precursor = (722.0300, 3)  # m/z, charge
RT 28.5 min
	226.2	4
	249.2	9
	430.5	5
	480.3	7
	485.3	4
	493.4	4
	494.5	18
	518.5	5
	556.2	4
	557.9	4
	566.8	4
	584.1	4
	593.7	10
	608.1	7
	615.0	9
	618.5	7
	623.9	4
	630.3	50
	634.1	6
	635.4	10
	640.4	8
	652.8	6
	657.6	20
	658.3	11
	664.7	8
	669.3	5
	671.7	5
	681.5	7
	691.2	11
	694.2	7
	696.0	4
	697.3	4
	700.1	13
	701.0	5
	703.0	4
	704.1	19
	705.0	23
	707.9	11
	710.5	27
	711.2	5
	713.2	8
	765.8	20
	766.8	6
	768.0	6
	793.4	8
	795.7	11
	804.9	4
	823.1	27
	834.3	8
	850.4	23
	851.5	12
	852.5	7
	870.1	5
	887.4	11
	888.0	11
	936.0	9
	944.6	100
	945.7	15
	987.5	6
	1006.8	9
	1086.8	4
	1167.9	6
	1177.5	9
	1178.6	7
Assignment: YINEDSEKVVHGYAEAAIR [99%]
Mods: none | Elemental formula: C95H146N26O32 | Precursor error: +3.9 ppm | Explained intensity: 50% | Bond coverage: 11 of 18 | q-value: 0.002 | From protein: glutamine--tRNA ligase (Tb09.160.3730, Q38F32) | Residues: 553-571 | Taxon: Trypanosoma brucei | Order not fixed by the main ion series: Y1-I2, S6-E7, A14-E15, A16-R19
Peak assignments: y4 430.5 | y6 +AE 630.3 | y7 +Y 793.4 | y8 +G 850.4 | y9 +H 987.5 | y9++ 494.5 | y11++ +VV 593.7 | y12++ +K 657.6 | y14++ +SE 765.8 | y15++ +D 823.1 | y16++ +E 887.4 | y17++ +N 944.6 | b5 635.4 | b10 1177.5 | b13++ +HGY 768.0 | b7-NH3 834.3 | a2 249.2 | b11++ or b18-H2O+++ 658.3 | b10 iso1 1178.6

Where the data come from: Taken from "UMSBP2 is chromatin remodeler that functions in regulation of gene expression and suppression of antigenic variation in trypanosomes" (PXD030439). Biological source: Trypanosoma brucei. Recorded for this sample: material: cell lysate; treatment: affinity pull-down with TbUMSBP2 bait; extract: high-salt eluate, SDS-PAGE gel band, tryptic digest. The peptides come from proteins digested with trypsin. Acquired on LTQ Orbitrap with CID. Expect fragment mass errors of up to 0.5 m/z.